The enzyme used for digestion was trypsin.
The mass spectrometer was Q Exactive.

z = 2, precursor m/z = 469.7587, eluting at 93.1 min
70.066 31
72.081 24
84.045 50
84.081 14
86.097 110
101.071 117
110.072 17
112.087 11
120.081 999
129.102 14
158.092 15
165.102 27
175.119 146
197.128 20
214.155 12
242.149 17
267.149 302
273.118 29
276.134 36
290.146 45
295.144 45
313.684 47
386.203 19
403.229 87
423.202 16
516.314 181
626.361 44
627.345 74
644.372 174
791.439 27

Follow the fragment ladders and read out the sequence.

The neutral mass of the precursor (m/z 469.7587, 2+) is 937.503 Da.

Starting from water plus a proton (19.018), the y series reads from the C-terminus:
y1 175.119: +156.101 = R
y2 290.146: +115.027 = D
y3 403.229: +113.083 = L/I
y4 516.314: +113.085 = L/I
y5 644.372: +128.058 = Q
y6 791.439: +147.067 = F
Going from the last y ion to the whole peptide (MH+): 147.07 = F

b series, read from the N-terminus, starting from a proton (1.007):
b2 295.144: +294.137 = perhaps F + F
b3 423.202: +128.058 = Q

The matched sequence, FFQLLDR, has a theoretical mass of 937.502 Da. Note that the steps do not separate L from I.

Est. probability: 99%
Labelled peaks: {"84.045": "Imm-Q-NH3", "86.097": "Imm-L/I", "101.071": "Imm-Q", "112.087": "Imm-R-NH3", "120.081": "Imm-F", "158.092": "y1-NH3", "175.119": "y1", "214.155": "int. QL-CO", "242.149": "int. QL", "267.149": "a2", "273.118": "y2-NH3", "276.134": "int. FQ", "290.146": "y2", "295.144": "b2", "313.684": "y5-H2O 2+", "386.203": "y3-NH3", "403.229": "y3", "423.202": "b3", "516.314": "y4", "626.361": "y5-H2O", "627.345": "y5-NH3", "644.372": "y5", "791.439": "y6"}